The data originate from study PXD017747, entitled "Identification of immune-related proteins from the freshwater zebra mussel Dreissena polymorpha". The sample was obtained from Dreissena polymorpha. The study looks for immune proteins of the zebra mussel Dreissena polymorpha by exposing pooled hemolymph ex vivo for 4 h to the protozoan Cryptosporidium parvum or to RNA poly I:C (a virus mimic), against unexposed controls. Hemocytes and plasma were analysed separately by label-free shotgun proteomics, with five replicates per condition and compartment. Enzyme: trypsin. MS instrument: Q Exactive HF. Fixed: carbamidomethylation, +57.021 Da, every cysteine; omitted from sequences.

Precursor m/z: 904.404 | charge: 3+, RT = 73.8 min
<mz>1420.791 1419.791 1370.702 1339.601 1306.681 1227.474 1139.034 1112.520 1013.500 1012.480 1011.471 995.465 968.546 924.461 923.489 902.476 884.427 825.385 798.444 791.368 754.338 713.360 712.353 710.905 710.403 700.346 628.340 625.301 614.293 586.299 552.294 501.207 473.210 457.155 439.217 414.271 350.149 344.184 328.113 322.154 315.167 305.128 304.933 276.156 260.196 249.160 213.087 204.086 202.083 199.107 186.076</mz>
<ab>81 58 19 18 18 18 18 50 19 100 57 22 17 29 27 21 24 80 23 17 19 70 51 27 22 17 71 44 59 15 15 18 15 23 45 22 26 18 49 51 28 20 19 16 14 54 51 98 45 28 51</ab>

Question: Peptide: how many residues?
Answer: Residues: 23.

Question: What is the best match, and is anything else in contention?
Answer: FTDHIVGNQPDDEMTSVAEWYEK
P(correct): 99%

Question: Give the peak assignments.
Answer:
276.156 → y2
328.113 → int. PDD
439.217 → y3
457.155 → int. PDDE
473.210 → a4
501.207 → b4
586.299 → a5
614.293 → b5
625.301 → y4
713.360 → b6
754.338 → y5
825.385 → y6
884.427 → b8
924.461 → y7
995.465 → b9-NH3
1011.471 → y8
1012.480 → b9
1112.520 → y9
1339.601 → b12